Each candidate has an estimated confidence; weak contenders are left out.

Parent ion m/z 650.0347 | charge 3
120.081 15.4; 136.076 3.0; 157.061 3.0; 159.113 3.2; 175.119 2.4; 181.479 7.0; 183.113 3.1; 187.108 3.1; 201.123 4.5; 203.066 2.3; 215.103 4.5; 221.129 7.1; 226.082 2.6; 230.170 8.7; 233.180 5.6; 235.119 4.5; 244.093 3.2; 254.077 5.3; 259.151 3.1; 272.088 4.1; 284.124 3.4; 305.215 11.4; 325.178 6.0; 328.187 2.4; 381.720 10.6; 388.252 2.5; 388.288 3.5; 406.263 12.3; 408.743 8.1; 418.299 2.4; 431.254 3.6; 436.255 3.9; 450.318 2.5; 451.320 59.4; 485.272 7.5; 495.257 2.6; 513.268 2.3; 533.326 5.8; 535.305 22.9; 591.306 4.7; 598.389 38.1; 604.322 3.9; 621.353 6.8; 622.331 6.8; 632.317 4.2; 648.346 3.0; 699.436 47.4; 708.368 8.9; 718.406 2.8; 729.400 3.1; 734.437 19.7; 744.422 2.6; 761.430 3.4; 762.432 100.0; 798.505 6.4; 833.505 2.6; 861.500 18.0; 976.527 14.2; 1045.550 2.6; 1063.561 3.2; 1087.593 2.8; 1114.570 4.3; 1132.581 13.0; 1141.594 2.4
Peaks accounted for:
451.320,y1 +K(tmtpro)
598.389,y2 +F
699.436,y3 +T
798.505,y4 +V
1087.593,y7 +DSS
406.263,b1 +(tmtpro)-T
535.305,b2 +E
762.432,b4 +NL
861.500,b5 +V
976.527,b6 +D
1063.561,b7 +S
632.317,b3-NH3
744.422,b4-H2O
1045.550,b7-H2O
1132.581,b8-H2O
621.353,a3
734.437,a4
833.505,a5
159.113,int. SV-CO
183.113,int. VT-H2O
187.108,int. SV
201.123,int. VT
203.066,int. DS
215.103,int. VD
226.082,int. EN-H2O
244.093,int. EN
328.187,int. LVD
120.081,F immonium
305.215,cleaved tag
Matches:
- (tmtpro)-TENLVDSSVTFK(tmtpro) (confidence 99%)
Modified residues: a TMTpro tag on the N-terminus and a TMTpro tag on K12
Theoretical neutral mass: 1947.0810 Da
Error: +0.7 ppm
Share of listed intensity explained: 73%
Backbone bonds with an ion: 10 of 11
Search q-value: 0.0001
Order not shown by the fragments: N3-L4

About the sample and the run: Species listed for the study: Homo sapiens and Mus musculus. The sample: run type: fraction series; material: hippocampus; tmt channels: wild type and Crbn knockout mice (4 each); fraction: 7. Proteolysis: trypsin. Acquisition: HCD on Orbitrap Eclipse.